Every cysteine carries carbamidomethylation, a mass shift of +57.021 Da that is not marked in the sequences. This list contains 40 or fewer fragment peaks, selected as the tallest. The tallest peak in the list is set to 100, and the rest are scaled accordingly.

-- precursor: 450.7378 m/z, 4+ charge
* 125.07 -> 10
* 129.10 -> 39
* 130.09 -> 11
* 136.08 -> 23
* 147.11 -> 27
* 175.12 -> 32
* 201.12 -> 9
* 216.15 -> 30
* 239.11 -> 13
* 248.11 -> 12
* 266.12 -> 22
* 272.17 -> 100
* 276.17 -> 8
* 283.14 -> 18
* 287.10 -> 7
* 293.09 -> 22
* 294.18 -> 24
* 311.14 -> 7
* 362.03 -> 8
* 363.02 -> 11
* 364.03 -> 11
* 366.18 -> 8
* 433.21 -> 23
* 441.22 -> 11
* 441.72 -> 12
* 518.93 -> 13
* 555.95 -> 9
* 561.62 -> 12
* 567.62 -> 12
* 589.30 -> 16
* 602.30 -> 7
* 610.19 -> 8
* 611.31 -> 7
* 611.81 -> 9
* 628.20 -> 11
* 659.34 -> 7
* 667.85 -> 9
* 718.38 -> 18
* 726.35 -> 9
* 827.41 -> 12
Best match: VGAHTLGTVHTHSAHFK
Certainty: 99%
Formula: C80H122N26O22
Precursor mass error: -0.3 ppm
Explained intensity: 36%
Bonds covered: 9 of 16
Organism: Mus musculus
Measured neutral mass: 1798.922 Da
Matched peaks: 129.10 a2, 130.09 y1-NH3, 147.11 y1, 266.12 int. GAH, 276.17 y2-H2O, 294.18 y2, 567.62 y16^3, 589.30 y5, 602.30 y11-H2O^2, 611.31 y11^2, 611.81 y11^2 M+1, 659.34 y12-NH3^2, 667.85 y12^2, 718.38 y13^2, 726.35 y6, 827.41 y7

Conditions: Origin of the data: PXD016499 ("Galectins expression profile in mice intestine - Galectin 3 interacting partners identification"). This one is from Mus musculus. The sample: strain: C57BL/6; material: jejunum enterocytes. Proteins were subjected to digestion with trypsin. Fragmentation technique: HCD.